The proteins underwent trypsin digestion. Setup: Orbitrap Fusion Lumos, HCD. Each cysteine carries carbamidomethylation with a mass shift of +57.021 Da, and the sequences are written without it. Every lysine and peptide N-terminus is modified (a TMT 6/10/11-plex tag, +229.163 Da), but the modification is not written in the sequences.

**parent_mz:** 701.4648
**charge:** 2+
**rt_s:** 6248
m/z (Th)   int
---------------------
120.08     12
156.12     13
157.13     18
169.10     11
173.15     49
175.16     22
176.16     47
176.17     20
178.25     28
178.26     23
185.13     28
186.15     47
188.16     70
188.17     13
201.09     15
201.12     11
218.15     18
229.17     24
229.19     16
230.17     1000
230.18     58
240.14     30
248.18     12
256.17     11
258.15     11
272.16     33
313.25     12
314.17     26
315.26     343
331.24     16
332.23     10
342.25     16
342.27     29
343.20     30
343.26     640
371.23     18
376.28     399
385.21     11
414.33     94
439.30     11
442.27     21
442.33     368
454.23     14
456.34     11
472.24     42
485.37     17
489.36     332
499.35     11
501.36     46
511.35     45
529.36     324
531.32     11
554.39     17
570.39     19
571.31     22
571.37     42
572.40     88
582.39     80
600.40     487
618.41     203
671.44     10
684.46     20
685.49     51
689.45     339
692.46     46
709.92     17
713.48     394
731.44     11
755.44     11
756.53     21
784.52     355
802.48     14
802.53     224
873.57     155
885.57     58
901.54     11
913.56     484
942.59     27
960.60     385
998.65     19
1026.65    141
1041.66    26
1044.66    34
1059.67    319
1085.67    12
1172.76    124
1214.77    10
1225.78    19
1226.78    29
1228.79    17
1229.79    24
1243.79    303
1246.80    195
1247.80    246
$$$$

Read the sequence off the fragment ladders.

The 2+ precursor at m/z 701.4648 corresponds to a neutral mass of 1400.915 Da.

Stepping through the y ions from the C-terminus, beginning from water plus a proton (19.018):
y1 376.28: +357.26 = K(+229.16)
y2 489.36: +113.08 = L/I
y3 618.41: +129.05 = E
y4 689.45: +71.04 = A
y5 802.53: +113.08 = L/I
y6 873.57: +71.04 = A
y7 960.60: +87.03 = S
y8 1059.67: +99.07 = V
Interval from the last y ion to the full peptide (MH+): 342.25 = L/I with the terminal +229.16

b series, read from the N-terminus, beginning at a proton (1.007):
b1 343.26: +342.25 = L/I with the terminal +229.16
b2 442.33: +99.07 = V
b3 529.36: +87.03 = S
b4 600.40: +71.04 = A
b5 713.48: +113.08 = L/I
b6 784.52: +71.04 = A
b7 913.56: +129.04 = E
b8 1026.65: +113.09 = L/I
Beyond the last b ion, up to the whole peptide (MH+, less water): 357.26 = K(+229.16)

The matching peptide is LVSALAEIK; 1400.901 Da is its calculated mass. The mass differences alone cannot distinguish L from I.

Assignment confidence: 0.99
Annotation:
- AL-CO internal, 157.13
- AL internal, 185.13
- AE internal, 201.09
- cleaved tag, 230.17
- VSA-H2O internal, 240.14
- ALA internal, 256.17
- VSA internal, 258.15
- SAL internal, 272.16
- LAE internal, 314.17
- a1, 315.26
- SALA internal, 343.20
- b1, 343.26
- VSAL internal, 371.23
- y1, 376.28
- ALAE internal, 385.21
- a2, 414.33
- b2, 442.33
- y2, 489.36
- a3, 501.36
- b3-H2O, 511.35
- b3, 529.36
- a4, 572.40
- b4-H2O, 582.39
- b4, 600.40
- y3, 618.41
- y4-H2O, 671.44
- a5, 685.49
- y4, 689.45
- parent-H2O^2, 692.46
- b5, 713.48
- a6, 756.53
- b6, 784.52
- y5, 802.53
- y6, 873.57
- a7, 885.57
- b7, 913.56
- y7-H2O, 942.59
- y7, 960.60
- a8, 998.65
- b8, 1026.65
- y8-H2O, 1041.66
- y8, 1059.67